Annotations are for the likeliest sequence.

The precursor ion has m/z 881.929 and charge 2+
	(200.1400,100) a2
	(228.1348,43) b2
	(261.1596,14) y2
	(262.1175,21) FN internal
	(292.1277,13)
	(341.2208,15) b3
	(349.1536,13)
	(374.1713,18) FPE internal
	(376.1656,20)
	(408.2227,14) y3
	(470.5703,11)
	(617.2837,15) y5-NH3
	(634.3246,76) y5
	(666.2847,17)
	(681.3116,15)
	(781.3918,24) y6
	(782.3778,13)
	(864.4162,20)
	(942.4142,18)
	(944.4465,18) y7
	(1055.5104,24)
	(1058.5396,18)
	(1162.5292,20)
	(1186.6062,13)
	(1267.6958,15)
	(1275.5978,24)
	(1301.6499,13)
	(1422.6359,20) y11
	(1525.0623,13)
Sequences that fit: {"NIISNNYYFPEFNK": "99%"}
Share of listed intensity explained: 57%
Cleavages seen: 7 of 13
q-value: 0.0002
Precursor neutral mass: 1761.843 Da
Residues the ladder does not order: N1-I2, S4-Y7, P10-E11, N13-K14

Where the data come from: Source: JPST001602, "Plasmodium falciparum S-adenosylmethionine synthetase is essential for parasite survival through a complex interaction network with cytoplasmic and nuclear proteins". The sample: organism: Plasmodium falciparum; strain: NF54; extract: streptavidin pull-down of biotinylated proteins; method: nanoLC-MS/MS Orbitrap Exploris 480 DDA positive mode. Digestion: trypsin. Spectra were acquired by HCD fragmentation.